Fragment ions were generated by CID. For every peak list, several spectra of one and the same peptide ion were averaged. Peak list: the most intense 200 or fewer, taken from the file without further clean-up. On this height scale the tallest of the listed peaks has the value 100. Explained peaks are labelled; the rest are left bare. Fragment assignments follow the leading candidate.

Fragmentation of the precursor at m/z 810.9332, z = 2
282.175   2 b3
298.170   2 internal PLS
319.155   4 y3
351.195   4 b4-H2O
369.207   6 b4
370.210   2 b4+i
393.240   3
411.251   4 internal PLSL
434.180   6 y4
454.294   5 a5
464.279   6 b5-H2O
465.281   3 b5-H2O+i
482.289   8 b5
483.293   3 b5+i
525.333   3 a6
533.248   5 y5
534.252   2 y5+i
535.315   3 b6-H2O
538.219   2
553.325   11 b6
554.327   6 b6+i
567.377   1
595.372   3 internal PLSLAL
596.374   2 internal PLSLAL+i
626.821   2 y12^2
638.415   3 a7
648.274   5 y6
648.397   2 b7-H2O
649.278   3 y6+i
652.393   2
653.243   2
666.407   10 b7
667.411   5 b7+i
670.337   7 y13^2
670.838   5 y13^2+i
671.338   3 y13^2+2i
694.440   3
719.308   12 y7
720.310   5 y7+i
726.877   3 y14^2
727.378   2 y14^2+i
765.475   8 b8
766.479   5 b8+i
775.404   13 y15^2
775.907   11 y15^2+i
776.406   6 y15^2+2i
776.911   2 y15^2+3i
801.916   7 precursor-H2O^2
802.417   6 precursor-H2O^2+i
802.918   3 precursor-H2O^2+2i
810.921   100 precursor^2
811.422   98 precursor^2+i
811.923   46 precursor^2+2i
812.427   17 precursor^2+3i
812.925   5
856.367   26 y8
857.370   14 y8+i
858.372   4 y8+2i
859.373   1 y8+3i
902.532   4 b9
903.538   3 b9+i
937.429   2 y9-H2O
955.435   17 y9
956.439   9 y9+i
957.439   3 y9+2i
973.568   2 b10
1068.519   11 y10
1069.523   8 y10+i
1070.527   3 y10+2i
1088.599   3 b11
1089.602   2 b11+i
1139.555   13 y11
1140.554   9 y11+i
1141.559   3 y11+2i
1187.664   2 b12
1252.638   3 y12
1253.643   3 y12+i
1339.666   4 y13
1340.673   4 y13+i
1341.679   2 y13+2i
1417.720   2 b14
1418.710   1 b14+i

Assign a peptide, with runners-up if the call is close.
- APLSLALVHADVDDGK	firm, 99%

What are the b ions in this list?
b3, b4, b5, b6, b7, b8, b9, b10, b11, b12 and b14.

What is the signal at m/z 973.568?
Assignment for m/z 973.568: b10, i.e. the first 10 residues (APLSLALVHA), charge 1+.

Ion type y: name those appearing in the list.
y3, y4, y5, y6, y7, y8, y9, y10, y11, y12, y13, y14 and y15.